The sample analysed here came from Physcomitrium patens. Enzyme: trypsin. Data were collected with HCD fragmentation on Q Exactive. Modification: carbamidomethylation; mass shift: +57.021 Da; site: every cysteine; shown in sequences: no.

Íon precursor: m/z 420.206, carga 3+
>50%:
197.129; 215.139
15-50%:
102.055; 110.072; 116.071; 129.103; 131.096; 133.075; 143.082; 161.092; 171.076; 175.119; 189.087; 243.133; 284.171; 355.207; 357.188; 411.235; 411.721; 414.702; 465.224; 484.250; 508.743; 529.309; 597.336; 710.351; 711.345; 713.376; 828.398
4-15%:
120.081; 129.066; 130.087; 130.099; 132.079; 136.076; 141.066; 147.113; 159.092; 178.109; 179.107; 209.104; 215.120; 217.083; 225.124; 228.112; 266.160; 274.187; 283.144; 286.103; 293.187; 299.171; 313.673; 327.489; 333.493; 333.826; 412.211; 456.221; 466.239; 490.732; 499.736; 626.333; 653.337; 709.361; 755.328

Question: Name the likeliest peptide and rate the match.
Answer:
1. ELSTDSSQHVR - 99%

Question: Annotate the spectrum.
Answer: 215.139 is a2, 828.398 is y7, 414.702 is y7^2+, 110.072 is imm(H), 508.743 is y9^2+, 357.188 is y6^2+, 713.376 is y6, 175.119 is y1, 243.133 is b2, 465.224 is y8^2+, 102.055 is a1, 225.124 is b2-H2O, 626.333 is y5, 313.673 is y5^2+, 274.187 is y2, 499.736 is y9-H2O^2+, 456.221 is y8-H2O^2+

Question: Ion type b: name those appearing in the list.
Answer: b2.

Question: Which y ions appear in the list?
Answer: y1, y2, y5, y6, y7, y8 and y9.

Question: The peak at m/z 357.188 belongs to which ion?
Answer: The peak at m/z 357.188 comes from y6^2+, that is, the last 6 residues (SSQHVR), charge 2+.

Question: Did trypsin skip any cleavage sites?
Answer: No missed sites.